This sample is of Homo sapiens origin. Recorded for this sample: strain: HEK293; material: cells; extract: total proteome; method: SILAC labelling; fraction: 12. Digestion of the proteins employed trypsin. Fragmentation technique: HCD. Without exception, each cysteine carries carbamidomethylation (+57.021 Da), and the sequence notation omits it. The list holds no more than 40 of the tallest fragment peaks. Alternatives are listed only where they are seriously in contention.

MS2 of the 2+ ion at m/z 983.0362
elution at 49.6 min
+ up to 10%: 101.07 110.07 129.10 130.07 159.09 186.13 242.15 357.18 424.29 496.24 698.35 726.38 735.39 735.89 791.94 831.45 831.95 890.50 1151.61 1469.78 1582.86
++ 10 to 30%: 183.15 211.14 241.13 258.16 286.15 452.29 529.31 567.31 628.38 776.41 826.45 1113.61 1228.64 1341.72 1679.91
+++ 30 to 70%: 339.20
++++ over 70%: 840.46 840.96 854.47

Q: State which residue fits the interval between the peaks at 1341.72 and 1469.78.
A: The spacing comes out at 128.06. That corresponds to glutamine (Q), residue mass 128.06.

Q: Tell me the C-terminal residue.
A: Lysine, symbol K.

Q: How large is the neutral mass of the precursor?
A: It comes to 1964.058 Da, via (m/z − 1.00728) × 2.

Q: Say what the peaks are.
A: y4 (529.31) | y5 (628.38) | y7 (854.47) | y9 (1113.61) | y10 (1228.64) | y11 (1341.72) | y12 (1469.78) | y12(2+) (735.39) | y13 (1582.86) | y13(2+) (791.94) | y14 (1679.91) | y14(2+) (840.46) | b2 (286.15) | y1-18 (129.10) | y12-18(2+) (726.38) | y14-18(2+) (831.45) | y14-17(2+) (831.95) | a2 (258.16) | int PL-28 (183.15) | int PL (211.14) | int LQ (242.15) | int PLQ (339.20) | int QID (357.18) | int PLQI (452.29) | int PLQID (567.31) | int PLQIDM (698.35) | immonium Q (101.07) | immonium W (159.09) | y12(2+) 13C (735.89) | y14(2+) 13C (840.96)

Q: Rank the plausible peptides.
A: WVPLQIDMKPEVPREK
Match confidence: confident, 99%

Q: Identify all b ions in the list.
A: b2.

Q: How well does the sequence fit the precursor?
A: Error +1.3 ppm vs. calculated m/z 983.0350.